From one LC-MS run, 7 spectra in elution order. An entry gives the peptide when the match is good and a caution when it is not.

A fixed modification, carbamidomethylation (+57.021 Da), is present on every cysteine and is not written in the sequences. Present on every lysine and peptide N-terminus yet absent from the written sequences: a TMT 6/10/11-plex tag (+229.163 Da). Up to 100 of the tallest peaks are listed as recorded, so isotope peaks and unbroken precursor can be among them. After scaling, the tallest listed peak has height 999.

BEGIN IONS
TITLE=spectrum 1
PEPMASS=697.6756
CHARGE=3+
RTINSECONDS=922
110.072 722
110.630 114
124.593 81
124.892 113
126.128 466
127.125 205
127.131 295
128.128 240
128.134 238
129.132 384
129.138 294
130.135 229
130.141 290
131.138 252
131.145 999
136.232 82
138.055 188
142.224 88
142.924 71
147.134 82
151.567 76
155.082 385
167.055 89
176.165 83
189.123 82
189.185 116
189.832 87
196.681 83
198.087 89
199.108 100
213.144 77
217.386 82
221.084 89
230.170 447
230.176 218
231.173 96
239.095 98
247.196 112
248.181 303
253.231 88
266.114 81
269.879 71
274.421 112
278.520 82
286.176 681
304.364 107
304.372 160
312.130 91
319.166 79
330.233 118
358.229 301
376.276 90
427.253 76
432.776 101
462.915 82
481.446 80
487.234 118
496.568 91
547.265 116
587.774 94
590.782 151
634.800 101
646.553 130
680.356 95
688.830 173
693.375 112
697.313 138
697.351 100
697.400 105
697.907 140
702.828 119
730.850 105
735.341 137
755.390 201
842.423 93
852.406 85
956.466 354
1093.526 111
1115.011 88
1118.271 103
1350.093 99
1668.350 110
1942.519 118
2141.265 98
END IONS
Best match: QS(-18.01)QEASNHSSHTAQTPGI 85%
Elemental formula: C83[13C]4H136N27[15N]O32
Explained intensity: 55%
Bonds covered: 10 of 17
Fragment ions: 131.145: tag reporter, 110.072: imm H, 286.176: y3, 126.128: tag reporter, 230.170: whole tag, 129.132: tag reporter, 956.466: b7, 358.229: b1, 127.131: tag reporter, 129.138: tag reporter, 130.141: tag reporter, 131.138: tag reporter, 128.128: tag reporter, 128.134: tag reporter, 130.135: tag reporter, 127.125: tag reporter, 755.390: b5, 590.782: b9++, 702.828: b11++, 330.233: a1, 547.265: b8++, 1093.526: b8, 231.173: whole tag 13C, 842.423: b6, 312.130: internal HSS, 189.123: y2, 427.253: b2

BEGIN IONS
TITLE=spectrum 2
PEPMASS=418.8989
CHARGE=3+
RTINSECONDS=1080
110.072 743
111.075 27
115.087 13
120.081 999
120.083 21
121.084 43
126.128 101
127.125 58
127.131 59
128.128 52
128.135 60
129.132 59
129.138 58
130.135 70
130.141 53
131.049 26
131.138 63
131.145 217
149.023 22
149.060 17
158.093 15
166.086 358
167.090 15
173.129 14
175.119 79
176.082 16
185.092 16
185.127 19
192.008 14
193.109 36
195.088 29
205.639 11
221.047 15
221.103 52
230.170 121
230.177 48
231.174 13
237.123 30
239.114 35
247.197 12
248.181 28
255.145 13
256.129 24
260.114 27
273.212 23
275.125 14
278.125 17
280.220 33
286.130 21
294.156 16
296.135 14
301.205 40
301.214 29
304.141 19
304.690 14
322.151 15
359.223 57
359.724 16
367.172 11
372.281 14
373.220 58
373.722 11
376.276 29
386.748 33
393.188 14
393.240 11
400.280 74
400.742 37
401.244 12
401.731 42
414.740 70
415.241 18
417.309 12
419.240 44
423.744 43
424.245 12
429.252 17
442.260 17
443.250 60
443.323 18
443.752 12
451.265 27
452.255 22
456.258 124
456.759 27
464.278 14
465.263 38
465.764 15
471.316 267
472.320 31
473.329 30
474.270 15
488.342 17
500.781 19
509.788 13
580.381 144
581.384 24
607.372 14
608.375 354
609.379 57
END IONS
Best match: AVAHHTTAAF 99%
Elemental formula: C54[13C]4H88N15[15N]O15
Explained intensity: 77%
Bonds covered: 9 of 9
Fragment ions: 120.081: imm F, 110.072: imm H, 166.086: y1, 608.375: b4, 471.316: b3, 131.145: tag reporter, 580.381: a4, 230.170: whole tag, 126.128: tag reporter, 400.280: b2, 414.740: b6-H2O++, 130.135: tag reporter, 131.138: tag reporter, 128.135: tag reporter, 127.131: tag reporter, 129.132: tag reporter, 373.220: b5++, 127.125: tag reporter, 129.138: tag reporter, 609.379: b4 13C, 130.141: tag reporter, 128.128: tag reporter, 221.103: internal HT-H2O, 121.084: imm F 13C, 423.744: b6++, 301.205: b1, 465.263: b7-H2O++, 239.114: internal HT, 472.320: b3 13C, 237.123: y2, 111.075: imm H 13C, 581.384: a4 13C, 273.212: a1, 500.781: b8-H2O++, 443.323: a3, 415.241: b6-H2O++ 13C, 167.090: y1 13C, 474.270: b7++, 465.764: b7-H2O++ 13C, 304.690: b4++, 275.125: internal HH, 372.281: a2, 231.174: whole tag 13C, 509.788: b8++, 424.245: b6++ 13C, 373.722: b5++ 13C

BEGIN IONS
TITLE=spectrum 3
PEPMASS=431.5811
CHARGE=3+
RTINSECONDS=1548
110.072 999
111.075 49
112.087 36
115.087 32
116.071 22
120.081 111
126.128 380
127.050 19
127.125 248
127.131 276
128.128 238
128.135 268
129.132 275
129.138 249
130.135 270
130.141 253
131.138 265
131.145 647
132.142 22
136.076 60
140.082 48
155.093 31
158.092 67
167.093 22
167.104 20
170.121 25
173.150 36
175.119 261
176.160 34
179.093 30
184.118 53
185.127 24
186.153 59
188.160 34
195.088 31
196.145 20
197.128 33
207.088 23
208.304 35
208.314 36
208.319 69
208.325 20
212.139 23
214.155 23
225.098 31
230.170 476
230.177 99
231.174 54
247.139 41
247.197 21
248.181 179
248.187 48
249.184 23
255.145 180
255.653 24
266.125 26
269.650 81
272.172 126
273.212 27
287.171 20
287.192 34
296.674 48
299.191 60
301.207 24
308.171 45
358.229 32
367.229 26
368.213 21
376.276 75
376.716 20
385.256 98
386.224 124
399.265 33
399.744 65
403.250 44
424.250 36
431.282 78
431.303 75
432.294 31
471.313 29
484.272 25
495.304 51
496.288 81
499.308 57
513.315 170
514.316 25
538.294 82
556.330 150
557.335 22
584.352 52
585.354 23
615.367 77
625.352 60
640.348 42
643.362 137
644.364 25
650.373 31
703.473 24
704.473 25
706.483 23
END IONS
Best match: S(-18.01)SLGSHQLPR 70%; SS(-18.01)LGSHQLPR 15%
The doubt is over which residue is modified.
Fragment ions for the first candidate: 110.072: imm H, 131.145: tag reporter, 230.170: whole tag, 126.128: tag reporter, 127.131: tag reporter, 129.132: tag reporter, 130.135: tag reporter, 128.135: tag reporter, 131.138: tag reporter, 175.119: y1, 130.141: tag reporter, 129.138: tag reporter, 127.125: tag reporter, 128.128: tag reporter, 255.145: y2-NH3, 513.315: y4, 556.330: b4, 643.362: b5, 272.172: y2, 386.224: b2, 385.256: y3, 496.288: y4-NH3, 615.367: a5, 158.092: y1-NH3, 299.191: b1, 625.352: b5-H2O, 499.308: b3, 231.174: whole tag 13C, 495.304: y4-H2O, 111.075: imm H 13C, 112.087: imm R-NH3, 358.229: a2, 650.373: y5, 225.098: internal SH, 471.313: a3, 266.125: internal HQ, 514.316: y4 13C, 644.364: b5 13C, 207.088: internal SH-H2O, 132.142: tag reporter 13C, 557.335: b4 13C, 368.213: b2-H2O

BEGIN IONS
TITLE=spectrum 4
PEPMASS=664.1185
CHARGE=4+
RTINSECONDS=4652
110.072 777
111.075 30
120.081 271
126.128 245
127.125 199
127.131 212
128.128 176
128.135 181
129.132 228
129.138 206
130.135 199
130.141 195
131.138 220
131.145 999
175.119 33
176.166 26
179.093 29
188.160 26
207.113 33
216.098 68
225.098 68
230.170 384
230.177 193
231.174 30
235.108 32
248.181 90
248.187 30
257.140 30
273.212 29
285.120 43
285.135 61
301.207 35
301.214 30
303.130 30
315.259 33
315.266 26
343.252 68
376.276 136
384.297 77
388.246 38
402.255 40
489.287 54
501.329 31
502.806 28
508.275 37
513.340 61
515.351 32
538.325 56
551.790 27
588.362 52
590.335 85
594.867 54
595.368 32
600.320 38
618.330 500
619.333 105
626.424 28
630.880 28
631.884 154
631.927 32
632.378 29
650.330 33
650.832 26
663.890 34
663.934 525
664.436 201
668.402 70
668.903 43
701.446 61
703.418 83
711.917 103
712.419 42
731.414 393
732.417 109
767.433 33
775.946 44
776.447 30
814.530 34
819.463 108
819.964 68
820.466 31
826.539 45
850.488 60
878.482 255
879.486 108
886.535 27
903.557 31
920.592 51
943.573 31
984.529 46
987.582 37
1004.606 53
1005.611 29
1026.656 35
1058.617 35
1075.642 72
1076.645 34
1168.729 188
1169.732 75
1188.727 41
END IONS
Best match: ATSEIFHSQSFLATGSNLRK selected as M+1 99%
Elemental formula: C112[13C]8H192N30[15N]2O35
Explained intensity: 77%
Bonds covered: 15 of 19
Fragment ions: 131.145: tag reporter, 110.072: imm H, 618.330: b4, 731.414: b5, 230.170: whole tag, 120.081: imm F, 878.482: b6, 126.128: tag reporter, 129.132: tag reporter, 131.138: tag reporter, 127.131: tag reporter, 129.138: tag reporter, 127.125: tag reporter, 130.135: tag reporter, 130.141: tag reporter, 128.135: tag reporter, 128.128: tag reporter, 376.276: y1, 732.417: b5 13C, 879.486: b6 13C, 819.463: y13++, 619.333: b4 13C, 711.917: y11++, 590.335: a4, 703.418: a5, 1075.642: y8, 668.402: y10++, 225.098: internal HS, 216.098: internal SQ, 819.964: y13++ 13C, 285.135: internal FH, 850.488: a6, 538.325: y8++, 489.287: b3, 594.867: y9++, 1004.606: y7, 775.946: y12++, 668.903: y10++ 13C, 285.120: internal SQS-H2O, 712.419: y11++ 13C, 1188.727: y9, 402.255: b2, 600.320: b4-H2O, 987.582: y7-NH3, 508.275: b7++, 301.207: b1, 1058.617: y8-NH3, 1076.645: y8 13C, 767.433: y12-NH3++, 650.330: b10-H2O++, 207.113: internal SF-CO, 515.351: y2-NH3, 235.108: internal SF, 595.368: y9++ 13C, 903.557: y6, 820.466: y13++ 13C2, 257.140: internal FH-CO, 111.075: imm H 13C, 303.130: internal SQS, 776.447: y12++ 13C, 231.174: whole tag 13C, 273.212: a1, 1005.611: y7 13C, 502.806: y7++, 551.790: b8++, 886.535: y6-NH3, 650.832: b10-H2O++ 13C

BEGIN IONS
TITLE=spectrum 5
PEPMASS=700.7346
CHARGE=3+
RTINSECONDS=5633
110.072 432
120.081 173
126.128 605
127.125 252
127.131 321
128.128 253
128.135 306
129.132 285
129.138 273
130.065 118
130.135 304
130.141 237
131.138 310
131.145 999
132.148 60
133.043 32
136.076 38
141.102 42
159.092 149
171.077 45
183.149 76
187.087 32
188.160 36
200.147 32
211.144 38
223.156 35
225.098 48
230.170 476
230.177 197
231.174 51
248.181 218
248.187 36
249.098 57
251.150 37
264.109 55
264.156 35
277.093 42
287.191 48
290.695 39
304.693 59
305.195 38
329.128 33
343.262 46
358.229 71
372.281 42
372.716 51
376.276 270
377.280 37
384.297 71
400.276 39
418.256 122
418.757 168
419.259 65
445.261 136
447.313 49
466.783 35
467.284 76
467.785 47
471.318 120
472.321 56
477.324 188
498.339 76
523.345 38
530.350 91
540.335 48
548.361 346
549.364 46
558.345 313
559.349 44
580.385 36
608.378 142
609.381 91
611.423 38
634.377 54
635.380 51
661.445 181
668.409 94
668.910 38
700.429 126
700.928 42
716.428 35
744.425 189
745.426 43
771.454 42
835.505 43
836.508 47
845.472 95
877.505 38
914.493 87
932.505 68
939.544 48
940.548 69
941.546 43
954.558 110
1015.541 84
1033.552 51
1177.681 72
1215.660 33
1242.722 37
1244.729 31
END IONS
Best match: unknown

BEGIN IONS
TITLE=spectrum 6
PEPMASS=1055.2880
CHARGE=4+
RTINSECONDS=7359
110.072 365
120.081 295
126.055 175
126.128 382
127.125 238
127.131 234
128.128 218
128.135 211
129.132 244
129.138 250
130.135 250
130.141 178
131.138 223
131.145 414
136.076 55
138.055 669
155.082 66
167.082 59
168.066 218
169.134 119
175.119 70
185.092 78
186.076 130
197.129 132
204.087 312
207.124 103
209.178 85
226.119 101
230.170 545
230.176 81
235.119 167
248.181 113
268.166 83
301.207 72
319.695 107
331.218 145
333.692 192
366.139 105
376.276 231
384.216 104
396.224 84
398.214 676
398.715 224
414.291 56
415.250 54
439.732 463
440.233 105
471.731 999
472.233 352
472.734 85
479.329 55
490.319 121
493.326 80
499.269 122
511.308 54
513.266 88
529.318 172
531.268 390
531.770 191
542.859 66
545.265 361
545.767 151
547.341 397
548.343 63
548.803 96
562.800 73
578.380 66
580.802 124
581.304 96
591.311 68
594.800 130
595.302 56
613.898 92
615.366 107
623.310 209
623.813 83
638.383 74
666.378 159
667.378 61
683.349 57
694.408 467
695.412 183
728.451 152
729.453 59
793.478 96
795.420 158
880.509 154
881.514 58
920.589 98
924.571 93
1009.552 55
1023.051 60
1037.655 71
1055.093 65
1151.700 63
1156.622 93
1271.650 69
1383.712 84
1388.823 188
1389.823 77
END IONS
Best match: TPTHEM(+15.99)FVGFTPSPVAQPHPSAGLNVDFESVFGNK selected as M+2 90%; TPTHEM(+15.99)FVGFTPSPVAQPHPSAGLN(+0.98)VDFESVFGNK selected as M+1 5%
Either deamidation, or the instrument picked a heavier isotope.
Elemental formula: C186[13C]8H289N45[15N]2O56S
Explained intensity: 66%
Bonds covered: 17 of 34
Fragment ions for the first candidate: 471.731: b6++, 398.214: b5++, 230.170: whole tag, 694.408: y4, 131.145: tag reporter, 547.341: y3, 126.128: tag reporter, 110.072: imm H, 545.265: b7++, 472.233: b6++ 13C, 120.081: imm F, 129.138: tag reporter, 130.135: tag reporter, 129.132: tag reporter, 127.125: tag reporter, 127.131: tag reporter, 376.276: y1, 398.715: b5++ 13C, 131.138: tag reporter, 128.128: tag reporter, 128.135: tag reporter, 623.310: b9++, 333.692: b4++, 695.412: y4 13C, 130.141: tag reporter, 529.318: b3, 235.119: internal PH, 666.378: b4, 795.420: b5, 880.509: y6, 545.767: b7++ 13C, 331.218: b1, 197.129: internal PV, 594.800: b8++, 490.319: y2, 169.134: internal PV-CO, 207.124: internal PH-CO, 226.119: internal QP, 793.478: y5, 1156.622: y8, 472.734: b6++ 13C2, 396.224: internal PVAQ, 268.166: internal PVA, 623.813: b9++ 13C, 185.092: internal PS, 638.383: a4, 1271.650: y9, 548.343: y3 13C, 667.378: b4 13C, 167.082: internal PS-H2O, 881.514: y6 13C, 595.302: b8++ 13C, 1009.552: y7, 511.308: b3-H2O

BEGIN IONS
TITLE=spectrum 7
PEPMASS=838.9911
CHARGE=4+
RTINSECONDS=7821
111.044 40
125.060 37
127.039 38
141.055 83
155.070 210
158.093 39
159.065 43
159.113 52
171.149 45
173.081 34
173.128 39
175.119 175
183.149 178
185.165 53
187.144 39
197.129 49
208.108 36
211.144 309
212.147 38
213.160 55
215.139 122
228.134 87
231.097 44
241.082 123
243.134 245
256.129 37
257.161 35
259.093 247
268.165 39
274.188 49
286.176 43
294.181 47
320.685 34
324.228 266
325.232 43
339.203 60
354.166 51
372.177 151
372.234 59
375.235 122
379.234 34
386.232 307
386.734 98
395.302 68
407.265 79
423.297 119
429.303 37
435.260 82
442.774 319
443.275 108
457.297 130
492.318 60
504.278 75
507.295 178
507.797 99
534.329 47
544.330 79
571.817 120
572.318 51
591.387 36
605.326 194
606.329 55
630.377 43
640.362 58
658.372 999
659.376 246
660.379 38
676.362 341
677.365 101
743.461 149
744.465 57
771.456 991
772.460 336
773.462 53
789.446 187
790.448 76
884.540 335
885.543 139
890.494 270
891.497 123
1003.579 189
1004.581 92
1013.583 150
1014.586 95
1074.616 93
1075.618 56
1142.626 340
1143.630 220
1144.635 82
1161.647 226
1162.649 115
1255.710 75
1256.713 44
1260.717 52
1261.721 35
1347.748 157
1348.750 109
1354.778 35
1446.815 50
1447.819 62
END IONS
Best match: GGISNILEELVVQPLLVSVSALTLATETVR selected as M+2 98%
Elemental formula: C147[13C]4H261N36[15N]O47
Explained intensity: 80%
Bonds covered: 23 of 29
Fragment ions: 658.372: b5, 771.456: b6, 676.362: y6, 1142.626: b9, 772.460: b6 13C, 884.540: b7, 211.144: internal PL, 890.494: y8, 324.228: internal PLL, 259.093: internal EE, 659.376: b5 13C, 243.134: internal LE, 1161.647: y11, 1143.630: b9 13C, 605.326: y5, 1003.579: y9, 789.446: y7, 183.149: internal PL-CO, 175.119: y1, 1347.748: y13, 372.177: internal LEE, 1013.583: b8, 743.461: a6, 885.543: b7 13C, 457.297: b3, 891.497: y8 13C, 241.082: internal EE-H2O, 215.139: internal LT, 375.235: y3, 423.297: internal PLLV, 1162.649: y11 13C, 1348.750: y13 13C, 677.365: y6 13C, 1014.586: b8 13C, 1074.616: y10, 1004.581: y9 13C, 228.134: internal NI, 1144.635: b9 13C2, 544.330: b4, 790.448: y7 13C, 1255.710: b10, 504.278: y4, 1447.819: y27++, 339.203: internal QPL, 640.362: b5-H2O, 744.465: a6 13C, 1075.618: y10 13C, 606.329: y5 13C, 213.160: internal LV, 185.165: internal LV-CO, 773.462: b6 13C2, 1260.717: y12, 354.166: internal LEE-H2O, 1446.815: y14, 197.129: internal LT-H2O, 274.188: y2, 1256.713: b10 13C, 231.097: internal TE, 630.377: a5, 286.176: internal VSV, 325.232: internal PLL 13C, 158.093: y1-NH3, 187.144: internal LT-CO, 268.165: internal VSV-H2O, 660.379: b5 13C2, 212.147: internal PL 13C, 429.303: a3, 257.161: y2-NH3, 1354.778: b11, 1261.721: y12 13C

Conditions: This sample is of Homo sapiens origin. Human cells were infected with SARS-CoV-2 and their proteome and translatome were profiled at 2, 6, 10 and 24 hours after infection. Samples were multiplexed with TMT labelling, with a bridge channel of control sample, and the pooled multiplex was fractionated by high-pH reversed-phase chromatography. Recorded for this sample: run type: fraction series; material: cells; fraction: 8. Proteins were subjected to digestion with trypsin. Instrument = Q Exactive HF; fragmentation = HCD.